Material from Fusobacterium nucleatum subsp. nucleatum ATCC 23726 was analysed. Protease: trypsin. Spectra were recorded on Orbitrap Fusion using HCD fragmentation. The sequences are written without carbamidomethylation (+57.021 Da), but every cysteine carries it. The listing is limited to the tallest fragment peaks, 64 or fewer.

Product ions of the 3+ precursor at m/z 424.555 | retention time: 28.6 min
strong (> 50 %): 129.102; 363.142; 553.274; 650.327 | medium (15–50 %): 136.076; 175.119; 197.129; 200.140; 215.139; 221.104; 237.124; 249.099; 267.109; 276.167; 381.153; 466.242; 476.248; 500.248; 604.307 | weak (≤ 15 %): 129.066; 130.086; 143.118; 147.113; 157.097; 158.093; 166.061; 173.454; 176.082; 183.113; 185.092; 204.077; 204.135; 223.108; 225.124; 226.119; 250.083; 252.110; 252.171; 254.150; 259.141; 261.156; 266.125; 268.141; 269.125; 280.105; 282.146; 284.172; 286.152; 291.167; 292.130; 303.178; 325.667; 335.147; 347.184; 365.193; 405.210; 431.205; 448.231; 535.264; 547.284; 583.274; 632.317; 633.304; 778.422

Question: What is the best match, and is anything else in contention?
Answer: EHNIKPSYQR (confidence 99%)

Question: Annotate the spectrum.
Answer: 175.119 y1 +R; 303.178 y2 +Q; 466.242 y3 +Y; 553.274 y4 +S; 650.327 y5 +P; 325.667 y5^2; 778.422 y6 +K; 267.109 b2 +EH; 381.153 b3 +N; 158.093 y1-NH3; 286.152 y2-NH3; 448.231 y3-H2O; 535.264 y4-H2O; 632.317 y5-H2O; 633.304 y5-NH3; 249.099 b2-H2O; 363.142 b3-H2O; 157.097 int PS-CO; 185.092 int PS; 252.110 int HN; 292.130 int YQ; 365.193 int HNI; 136.076 immonium Y
Further peaks fit a co-eluting peptide: EIGAAETR, 2+, precursor 423.72. Ions: 276.167 y2; 405.210 y3; 476.248 y4; 547.284 y5; 604.307 y6